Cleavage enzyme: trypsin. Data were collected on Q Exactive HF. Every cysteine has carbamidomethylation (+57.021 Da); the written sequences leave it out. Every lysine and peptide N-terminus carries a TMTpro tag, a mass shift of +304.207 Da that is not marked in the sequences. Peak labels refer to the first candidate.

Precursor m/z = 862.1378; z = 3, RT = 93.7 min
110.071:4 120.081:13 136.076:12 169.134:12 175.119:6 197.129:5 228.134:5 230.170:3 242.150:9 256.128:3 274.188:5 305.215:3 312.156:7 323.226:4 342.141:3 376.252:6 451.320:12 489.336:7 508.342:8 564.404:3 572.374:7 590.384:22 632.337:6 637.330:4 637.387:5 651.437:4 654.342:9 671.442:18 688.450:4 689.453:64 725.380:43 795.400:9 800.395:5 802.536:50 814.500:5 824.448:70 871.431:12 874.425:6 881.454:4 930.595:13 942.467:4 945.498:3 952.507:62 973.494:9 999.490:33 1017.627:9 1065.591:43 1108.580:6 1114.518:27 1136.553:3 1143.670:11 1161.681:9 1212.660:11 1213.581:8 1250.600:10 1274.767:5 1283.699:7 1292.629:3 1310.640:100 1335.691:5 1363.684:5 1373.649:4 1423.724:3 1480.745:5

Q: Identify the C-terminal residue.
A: R, arginine.

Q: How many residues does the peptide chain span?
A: Residues: 21.

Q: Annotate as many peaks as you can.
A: 175.119 = y1; 274.188 = y2; 632.337 = y5; 795.400 = y6; 942.467 = y7; 999.490 = y8; 1114.518 = y9; 1213.581 = y10; 1310.640 = y11; 1423.724 = y12; 1480.745 = y13; 376.252 = b1; 489.336 = b2; 590.384 = b3; 689.453 = b4; 802.536 = b5; 930.595 = b6; 1017.627 = b7; 1161.681 = b9; 1274.767 = b10; 1292.629 = y11-H2O; 572.374 = b3-H2O; 671.442 = b4-H2O; 1143.670 = b9-H2O; 169.134 = PV-CO internal; 197.129 = PV internal; 242.150 = LQ internal; 312.156 = PVD internal; 120.081 = imm. F; 136.076 = imm. Y; 305.215 = cleaved tag

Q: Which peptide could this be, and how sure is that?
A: AITVLQSSGLPVDGFYTQEVR
ID confidence: 99%

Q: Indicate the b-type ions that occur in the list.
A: b1, b2, b3, b4, b5, b6, b7, b9 and b10.